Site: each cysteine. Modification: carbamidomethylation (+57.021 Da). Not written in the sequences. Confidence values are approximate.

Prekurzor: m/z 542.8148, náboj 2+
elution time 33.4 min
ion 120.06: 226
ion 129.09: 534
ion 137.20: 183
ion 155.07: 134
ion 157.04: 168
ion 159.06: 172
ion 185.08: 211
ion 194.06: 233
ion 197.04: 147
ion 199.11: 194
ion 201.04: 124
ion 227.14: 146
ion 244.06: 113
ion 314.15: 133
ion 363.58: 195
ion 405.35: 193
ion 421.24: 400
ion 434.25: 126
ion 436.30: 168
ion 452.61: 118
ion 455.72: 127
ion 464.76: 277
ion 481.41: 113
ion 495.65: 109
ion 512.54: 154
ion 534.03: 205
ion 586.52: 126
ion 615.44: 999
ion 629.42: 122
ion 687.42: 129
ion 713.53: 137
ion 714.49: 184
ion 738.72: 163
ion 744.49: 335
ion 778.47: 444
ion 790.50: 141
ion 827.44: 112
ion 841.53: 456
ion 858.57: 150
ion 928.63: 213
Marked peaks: y1 +K[Label:13C(6)15N(2)] = 155.07, y3 +HL = 405.35, y5 +PI = 615.44, y6 +E = 744.49, y7 +P = 841.53, y7^2 = 421.24, y8 +S = 928.63, y8^2 = 464.76, b2 +GV = 157.04, b3 +S = 244.06, y1-H2O = 137.20, a2 = 129.09, precursor-H2O^2 = 534.03
Suggested sequence: GVSPEPIHLK[Label:13C(6)15N(2)], high
PTMs: a heavy SILAC label on K10
Molecular formula: C43[13C]6H81N11[15N]2O14
Error: -1.6 ppm
Explained intensity: 49%
Backbone bonds with an ion: 6 of 9
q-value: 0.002
Source protein: Dynamin-1-like protein (DNM1L, O00429)
Species: Homo sapiens
Order not shown by the fragments: G1-V2, P6-I7, H8-L9

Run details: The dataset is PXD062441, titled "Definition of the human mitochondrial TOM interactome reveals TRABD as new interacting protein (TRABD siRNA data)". Biological source: Homo sapiens. Sample details: strain: HEK293 Flp-In T-REx; material: whole cell lysate; medium: SILAC DMEM high glucose with 10% dialyzed FBS; time: 72 h after siRNA transfection; silac mix: TRABD siRNA versus non-targeting siRNA. Proteins were cut into peptides with trypsin. Fragmentation by HCD; spectra measured on Orbitrap Ascend. Fragment tolerance: 0.5 m/z.